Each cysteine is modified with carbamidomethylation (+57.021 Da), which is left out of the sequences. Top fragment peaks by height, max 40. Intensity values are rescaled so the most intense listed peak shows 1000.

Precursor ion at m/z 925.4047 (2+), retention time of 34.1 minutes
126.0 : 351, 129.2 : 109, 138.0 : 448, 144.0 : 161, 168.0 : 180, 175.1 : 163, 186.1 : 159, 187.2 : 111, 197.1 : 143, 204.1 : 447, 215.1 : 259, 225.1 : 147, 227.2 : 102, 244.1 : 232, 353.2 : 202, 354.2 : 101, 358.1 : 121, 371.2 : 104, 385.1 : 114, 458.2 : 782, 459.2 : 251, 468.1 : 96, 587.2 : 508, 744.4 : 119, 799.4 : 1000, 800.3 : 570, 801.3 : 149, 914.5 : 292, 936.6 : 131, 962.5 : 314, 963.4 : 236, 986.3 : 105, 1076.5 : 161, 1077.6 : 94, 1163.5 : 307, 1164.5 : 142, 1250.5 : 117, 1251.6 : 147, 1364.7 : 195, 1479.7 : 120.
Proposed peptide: ELQDNSSNYPDEPWR
Reliability: confident, 99%
Modified residues: none | Measured neutral mass: 1848.795 Da | Order not fixed by the main ion series: E1-Q3, P10-D11, P13-W14
Fragment annotation:
* 175.1 = y1
* 458.2 = y3
* 587.2 = y4
* 799.4 = y6
* 962.5 = y7
* 1076.5 = y8
* 1163.5 = y9
* 1250.5 = y10
* 1364.7 = y11
* 1479.7 = y12
* 371.2 = b3
* 225.1 = b2-H2O
* 353.2 = b3-H2O
* 468.1 = b4-H2O
* 215.1 = a2
* 459.2 = y3 iso1
* 800.3 = y6 iso1
* 963.4 = y7 iso1
* 1077.6 = y8 iso1
* 1164.5 = y9 iso1

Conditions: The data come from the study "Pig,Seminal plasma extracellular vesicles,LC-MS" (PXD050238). Material from Sus scrofa domesticus was analysed. Conditions of this sample: strain: Yorkshire; material: seminal plasma extracellular vesicles; extract: ultracentrifugation-isolated vesicles, urea lysis, FASP trypsin digest. The protease used was trypsin. MS2 spectra: HCD, acquired on Orbitrap Fusion. Low-resolution MS/MS; allow 0.5 m/z on fragment masses.